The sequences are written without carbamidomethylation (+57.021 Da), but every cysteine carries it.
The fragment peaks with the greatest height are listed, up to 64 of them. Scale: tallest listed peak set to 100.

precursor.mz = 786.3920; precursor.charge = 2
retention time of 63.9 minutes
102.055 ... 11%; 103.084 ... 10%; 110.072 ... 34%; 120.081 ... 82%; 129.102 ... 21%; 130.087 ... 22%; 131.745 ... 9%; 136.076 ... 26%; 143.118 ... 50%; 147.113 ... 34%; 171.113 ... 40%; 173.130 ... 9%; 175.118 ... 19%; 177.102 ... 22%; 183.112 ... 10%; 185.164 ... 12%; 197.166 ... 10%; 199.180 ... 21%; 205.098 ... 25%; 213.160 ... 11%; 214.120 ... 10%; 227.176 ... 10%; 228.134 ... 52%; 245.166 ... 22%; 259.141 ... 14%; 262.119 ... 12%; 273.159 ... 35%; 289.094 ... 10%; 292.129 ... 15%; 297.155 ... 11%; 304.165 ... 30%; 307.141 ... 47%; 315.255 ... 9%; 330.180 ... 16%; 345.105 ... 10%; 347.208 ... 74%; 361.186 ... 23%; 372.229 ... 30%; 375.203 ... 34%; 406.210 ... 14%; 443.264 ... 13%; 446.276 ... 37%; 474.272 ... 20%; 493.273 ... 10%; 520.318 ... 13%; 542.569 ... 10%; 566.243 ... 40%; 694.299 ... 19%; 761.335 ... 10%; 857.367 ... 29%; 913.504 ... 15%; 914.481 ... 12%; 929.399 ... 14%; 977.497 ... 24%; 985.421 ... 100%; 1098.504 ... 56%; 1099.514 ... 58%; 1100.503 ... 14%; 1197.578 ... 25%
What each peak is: 147.113 (y1), 307.141 (y2), 406.210 (y3), 566.243 (y4), 694.299 (y5), 857.367 (y6), 985.421 (y8), 1098.504 (y9), 1197.578 (y10), 171.113 (b2), 228.134 (b3), 375.203 (b4), 474.272 (b5), 129.102 (y1-H2O), 130.087 (y1-NH3), 143.118 (a2), 347.208 (a4), 446.276 (a5), 177.102 (int(GF-CO)), 185.164 (int(VL-CO)), 205.098 (int(GF)), 213.160 (int(VL)), 289.094 (int(QC)), 292.129 (int(YQ)), 304.165 (int(GFV)), 120.081 (imm. F), 136.076 (imm. Y), 1099.514 (y9 isotope)
Matches: {"GLGFVLGAYQCVCK": 0.99}
PTMs: only the fixed ones | Chemical formula: C70H110N18O19S2 | Calculated monoisotopic mass: 1570.7636 Da | Mass error: +3.7 ppm | Source protein: Metabotropic glycine receptor (Gpr158, D4A6L0) | Position in protein: 342-355 | Protein's organism: Rattus norvegicus | Residues the ladder does not order: G1-L2, G7-A8

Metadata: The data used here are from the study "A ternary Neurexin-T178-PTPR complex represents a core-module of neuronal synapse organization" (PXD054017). The study covers Mus musculus and Rattus norvegicus. Peptides were produced with trypsin as the protease.